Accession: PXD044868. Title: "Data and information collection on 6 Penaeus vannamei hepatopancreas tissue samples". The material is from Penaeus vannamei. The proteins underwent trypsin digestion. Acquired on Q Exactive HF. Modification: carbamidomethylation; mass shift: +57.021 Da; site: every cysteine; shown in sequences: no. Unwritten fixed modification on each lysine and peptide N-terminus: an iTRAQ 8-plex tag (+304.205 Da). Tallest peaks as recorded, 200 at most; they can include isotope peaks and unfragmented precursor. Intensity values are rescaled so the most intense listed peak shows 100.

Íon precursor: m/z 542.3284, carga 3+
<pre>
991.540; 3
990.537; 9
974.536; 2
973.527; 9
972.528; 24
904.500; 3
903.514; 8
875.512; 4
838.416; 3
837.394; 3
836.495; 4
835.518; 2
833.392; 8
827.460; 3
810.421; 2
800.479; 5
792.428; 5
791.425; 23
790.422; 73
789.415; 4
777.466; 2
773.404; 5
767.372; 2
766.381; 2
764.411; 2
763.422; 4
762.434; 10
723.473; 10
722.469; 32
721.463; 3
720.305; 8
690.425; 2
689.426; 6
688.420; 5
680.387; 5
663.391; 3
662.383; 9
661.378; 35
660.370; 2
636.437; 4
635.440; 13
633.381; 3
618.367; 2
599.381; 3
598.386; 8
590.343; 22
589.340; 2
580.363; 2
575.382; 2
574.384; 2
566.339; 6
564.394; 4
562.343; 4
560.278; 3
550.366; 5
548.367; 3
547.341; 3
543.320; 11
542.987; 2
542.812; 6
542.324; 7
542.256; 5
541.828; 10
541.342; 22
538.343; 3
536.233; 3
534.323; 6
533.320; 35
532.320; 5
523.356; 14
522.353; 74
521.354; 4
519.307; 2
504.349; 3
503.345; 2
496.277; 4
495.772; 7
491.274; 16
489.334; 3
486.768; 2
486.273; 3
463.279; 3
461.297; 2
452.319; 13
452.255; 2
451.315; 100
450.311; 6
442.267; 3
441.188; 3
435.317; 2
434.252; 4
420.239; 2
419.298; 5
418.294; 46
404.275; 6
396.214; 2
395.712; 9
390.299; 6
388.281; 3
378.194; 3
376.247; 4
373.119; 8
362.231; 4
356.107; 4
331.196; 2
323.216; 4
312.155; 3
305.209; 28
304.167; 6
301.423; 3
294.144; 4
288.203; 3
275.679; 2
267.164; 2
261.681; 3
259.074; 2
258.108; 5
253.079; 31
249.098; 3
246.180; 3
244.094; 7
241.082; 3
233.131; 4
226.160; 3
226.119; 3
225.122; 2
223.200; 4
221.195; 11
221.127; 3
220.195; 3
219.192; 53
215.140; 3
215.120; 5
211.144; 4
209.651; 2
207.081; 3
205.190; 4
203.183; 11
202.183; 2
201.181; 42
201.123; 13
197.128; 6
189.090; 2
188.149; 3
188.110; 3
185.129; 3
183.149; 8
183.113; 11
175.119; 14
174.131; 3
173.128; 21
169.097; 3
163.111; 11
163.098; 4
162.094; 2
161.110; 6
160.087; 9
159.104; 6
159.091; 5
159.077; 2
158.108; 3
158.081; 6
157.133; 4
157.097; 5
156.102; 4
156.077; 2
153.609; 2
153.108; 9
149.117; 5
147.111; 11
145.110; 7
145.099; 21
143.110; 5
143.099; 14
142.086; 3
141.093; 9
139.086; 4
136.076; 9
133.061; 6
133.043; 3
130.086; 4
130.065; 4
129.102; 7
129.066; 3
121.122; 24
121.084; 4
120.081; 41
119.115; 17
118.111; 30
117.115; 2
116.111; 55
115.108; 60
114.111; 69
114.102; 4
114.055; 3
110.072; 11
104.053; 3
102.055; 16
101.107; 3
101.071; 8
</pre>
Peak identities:
  451.32 y1
  226.16 y1 2+
  522.35 y2
  261.68 y2 2+
  635.44 y3
  722.47 y4
  418.29 b1
  533.32 b2
  661.38 b3
  790.42 b4
  903.51 b5
  990.54 b6
  972.53 b6-H2O
  390.30 a1
  633.38 a3
  875.51 a5
  542.32 p 3+
  101.07 imm(Q)
  102.06 imm(E)
  305.21 cleaved tag
  114.10 tag reporter
  114.11 tag reporter
  115.11 tag reporter
  116.11 tag reporter
  117.12 tag reporter
  118.11 tag reporter
  119.12 tag reporter
  121.12 tag reporter
  419.30 b1 13C
  452.32 y1 13C
  523.36 y2 13C
  534.32 b2 13C
  636.44 y3 13C
  662.38 b3 13C
  663.39 b3 13C2
  723.47 y4 13C
  791.43 b4 13C
  792.43 b4 13C2
  973.53 b6-H2O 13C
  974.54 b6-H2O 13C2
  991.54 b6 13C
Best candidate: IDQEISLAK, almost certain, 99%
Calculated mass: 1623.9657 Da | Mass error: -1.4 ppm | Bond coverage: 8 of 8 | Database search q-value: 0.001 | Protein: Charged multivesicular body protein 4b (C7M84_000947, A0A3R7PXM5) | Protein positions: 43-51